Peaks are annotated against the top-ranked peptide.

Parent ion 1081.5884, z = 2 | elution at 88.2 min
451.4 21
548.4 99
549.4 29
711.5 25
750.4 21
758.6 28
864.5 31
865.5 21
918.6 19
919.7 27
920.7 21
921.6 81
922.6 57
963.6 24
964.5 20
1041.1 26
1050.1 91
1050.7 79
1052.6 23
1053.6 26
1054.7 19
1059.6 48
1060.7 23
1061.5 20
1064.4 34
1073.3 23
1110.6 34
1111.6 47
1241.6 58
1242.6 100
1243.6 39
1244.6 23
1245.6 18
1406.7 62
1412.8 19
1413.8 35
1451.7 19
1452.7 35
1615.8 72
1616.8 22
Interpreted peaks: 451.4 y1 | 548.4 y2 | 549.4 y2 isotope | 711.5 y3 | 864.5 b5 | 865.5 b5 isotope | 921.6 y5 | 922.6 y5 isotope | 963.6 b6 | 1052.6 y6 | 1110.6 b7 | 1241.6 b8 | 1413.8 y9 | 1451.7 b10
Call: (+304.21)-TLDDDVFMPLYPK(+304.21) 99%
Modified residues: a TMTpro tag on the N-terminus and a TMTpro tag on K13; Molecular formula: C88[13C]14H158N16[15N]4O28S; Mass error: -0.2 ppm; Intensity explained: 37%; Bonds covered: 8 of 12; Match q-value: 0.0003; Taxon: Homo sapiens; Observed mass: 2161.162 Da; Order not fixed by the main ion series: T1-D4, P9-L10

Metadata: Species sampled: Homo sapiens. HEK293T cells were subjected to Torin1 treatment or withdrawal of single amino acids, and newly synthesized proteins were labelled with azidohomoalanine, enriched on streptavidin and quantified by TMTpro 16plex. Proteins were proteolysed with trypsin. MS instrument: Orbitrap Fusion Lumos | fragmentation: CID. Fragment tolerance: 0.5 m/z.